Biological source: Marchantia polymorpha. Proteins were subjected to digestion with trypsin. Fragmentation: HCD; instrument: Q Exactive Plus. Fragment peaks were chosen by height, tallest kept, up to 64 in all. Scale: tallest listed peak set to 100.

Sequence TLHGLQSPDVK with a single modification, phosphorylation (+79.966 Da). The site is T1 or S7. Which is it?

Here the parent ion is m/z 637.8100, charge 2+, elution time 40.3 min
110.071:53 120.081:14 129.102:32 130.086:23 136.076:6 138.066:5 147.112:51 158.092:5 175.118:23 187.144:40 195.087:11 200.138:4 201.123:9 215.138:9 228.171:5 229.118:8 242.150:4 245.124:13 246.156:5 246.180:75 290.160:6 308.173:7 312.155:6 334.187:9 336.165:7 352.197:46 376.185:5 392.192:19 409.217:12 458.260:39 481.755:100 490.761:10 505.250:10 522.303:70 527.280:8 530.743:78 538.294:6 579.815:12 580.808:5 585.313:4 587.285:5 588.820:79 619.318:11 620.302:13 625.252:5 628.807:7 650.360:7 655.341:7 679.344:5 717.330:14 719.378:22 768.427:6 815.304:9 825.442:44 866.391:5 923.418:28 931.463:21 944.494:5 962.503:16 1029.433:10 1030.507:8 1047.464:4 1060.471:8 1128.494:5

Take b3 at 352.197, b5 at 522.303 and y9^2 at 530.743: this evidence fits S7 and not T1. TLHGLQS(ph)PDVK, modified at S7.

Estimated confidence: almost certain, 99%
Assignments: immonium H 110.071; y1-18 129.102; y1-17 130.086; y1 147.112; a2 187.144; internal HG 195.087; b2 215.138; y2-18 228.171; internal LQ 242.150; y2 246.180; internal LHG 308.173; internal PDV 312.155; b3-18 334.187; b3 352.197; b4 409.217; y4 458.260; y9-98^2 481.755; b5 522.303; y5-98 527.280; y9^2 530.743; y10-98^2 538.294; y10^2 587.285; prec-98^2 588.820; y5 625.252; prec-18^2 628.807; b6 650.360; y6-98 655.341; b7-98 719.378; y7-98 768.427; y8-98 825.442; y7 866.391; y8 923.418; b9-98 931.463; y9-98 962.503; b9 1029.433; y9 1060.471; b10 1128.494